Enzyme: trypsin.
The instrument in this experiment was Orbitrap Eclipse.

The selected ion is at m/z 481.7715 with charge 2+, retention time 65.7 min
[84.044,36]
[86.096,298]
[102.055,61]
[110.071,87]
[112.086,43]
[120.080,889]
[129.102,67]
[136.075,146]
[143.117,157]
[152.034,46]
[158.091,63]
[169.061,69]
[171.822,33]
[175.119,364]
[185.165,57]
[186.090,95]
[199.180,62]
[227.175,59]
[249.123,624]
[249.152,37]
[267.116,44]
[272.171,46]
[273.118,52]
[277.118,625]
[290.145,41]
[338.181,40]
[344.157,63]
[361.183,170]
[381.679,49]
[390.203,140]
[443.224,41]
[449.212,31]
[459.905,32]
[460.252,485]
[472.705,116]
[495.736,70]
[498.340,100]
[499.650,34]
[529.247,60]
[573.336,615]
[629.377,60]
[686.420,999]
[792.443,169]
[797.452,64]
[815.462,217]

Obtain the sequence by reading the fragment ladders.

Precursor m/z 481.7715, charge 2+, neutral mass 961.528 Da.

The y series is read from the C-terminus and starts from water plus a proton (19.018):
y1 175.119: +156.101 = R
y2 290.145: +115.026 = D
y3 361.183: +71.038 = A
y4 460.252: +99.069 = V
y5 573.336: +113.084 = L/I
y6 686.420: +113.084 = L/I
y7 815.462: +129.042 = E
Between the last y ion and the whole peptide (MH+): 147.07 = F

b series (read from the N-terminus; start 1.007, a proton):
b2 277.118: +276.111 = a gap that may be E + F (this step gives no order)
b3 390.203: +113.085 = L/I

matched_peptide = FELLVADR; calculated_mass = 961.523 Da. Telling L from I takes more than these masses.

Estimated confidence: very strong, 99%
Peak labels:
- 686.420: y6
- 120.080: F immonium
- 277.118: b2
- 249.123: a2
- 573.336: y5
- 460.252: y4
- 175.119: y1
- 86.096: L/I immonium
- 815.462: y7
- 361.183: y3
- 390.203: b3
- 797.452: y7-H2O
- 158.091: y1-NH3
- 344.157: y3-NH3
- 199.180: internal-LL-CO
- 102.055: E immonium
- 227.175: internal-LL
- 273.118: y2-NH3
- 112.086: R-NH3 immonium
- 290.145: y2
- 443.224: y4-NH3
- 84.044: E-H2O immonium